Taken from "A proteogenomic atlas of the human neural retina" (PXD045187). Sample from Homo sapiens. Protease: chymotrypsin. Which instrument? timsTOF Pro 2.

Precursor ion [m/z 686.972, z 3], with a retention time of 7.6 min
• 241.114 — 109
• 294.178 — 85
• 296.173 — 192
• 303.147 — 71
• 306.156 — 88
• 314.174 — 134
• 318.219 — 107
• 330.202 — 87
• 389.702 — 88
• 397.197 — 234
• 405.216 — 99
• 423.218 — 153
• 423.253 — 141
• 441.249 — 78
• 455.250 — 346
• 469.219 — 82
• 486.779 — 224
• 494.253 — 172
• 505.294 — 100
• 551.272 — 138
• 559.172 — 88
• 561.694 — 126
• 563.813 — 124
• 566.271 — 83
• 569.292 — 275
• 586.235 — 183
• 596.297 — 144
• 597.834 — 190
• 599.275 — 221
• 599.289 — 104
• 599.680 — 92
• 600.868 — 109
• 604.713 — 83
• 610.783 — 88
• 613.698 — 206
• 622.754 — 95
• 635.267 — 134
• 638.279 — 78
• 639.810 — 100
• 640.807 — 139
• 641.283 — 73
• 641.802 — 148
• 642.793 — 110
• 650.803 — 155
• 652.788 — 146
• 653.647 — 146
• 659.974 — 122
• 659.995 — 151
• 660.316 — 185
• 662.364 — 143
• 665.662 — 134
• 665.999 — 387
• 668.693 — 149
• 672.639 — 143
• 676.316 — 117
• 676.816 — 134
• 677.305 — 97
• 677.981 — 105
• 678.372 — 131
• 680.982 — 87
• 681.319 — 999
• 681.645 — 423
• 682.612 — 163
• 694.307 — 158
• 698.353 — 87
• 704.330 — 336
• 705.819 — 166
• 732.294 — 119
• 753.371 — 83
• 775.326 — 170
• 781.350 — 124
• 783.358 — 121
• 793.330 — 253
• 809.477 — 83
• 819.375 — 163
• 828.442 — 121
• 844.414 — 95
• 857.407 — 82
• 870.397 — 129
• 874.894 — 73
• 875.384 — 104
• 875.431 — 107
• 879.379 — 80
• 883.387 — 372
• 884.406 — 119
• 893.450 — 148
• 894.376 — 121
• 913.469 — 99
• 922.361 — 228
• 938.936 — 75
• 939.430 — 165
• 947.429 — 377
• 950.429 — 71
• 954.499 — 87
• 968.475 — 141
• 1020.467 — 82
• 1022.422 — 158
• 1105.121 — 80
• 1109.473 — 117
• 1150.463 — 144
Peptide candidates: {"GSRGSC(cam)STEVEKETQEKM(ox)": 0.75, "other": 0.25}
Measured neutral mass: 2057.894 Da
Ion assignments: 551.27 y4+, 781.35 y6+, 569.29 y9++, 793.33 b8+, 922.36 b9+, 1150.46 b11+, 639.81 b12++, 704.33 b13++, 883.39 b16++, 947.43 b17++, 635.27 y5-NH3+, 1020.47 y8-H2O+, 775.33 b8-H2O+, 874.89 b16-NH3++, 938.94 b17-NH3++, 894.38 a9+, 680.98 parent-H2O+++, 681.32 parent-NH3+++, 681.65 parent-NH3+++ isotope, 875.38 b16-NH3++ isotope, 939.43 b17-NH3++ isotope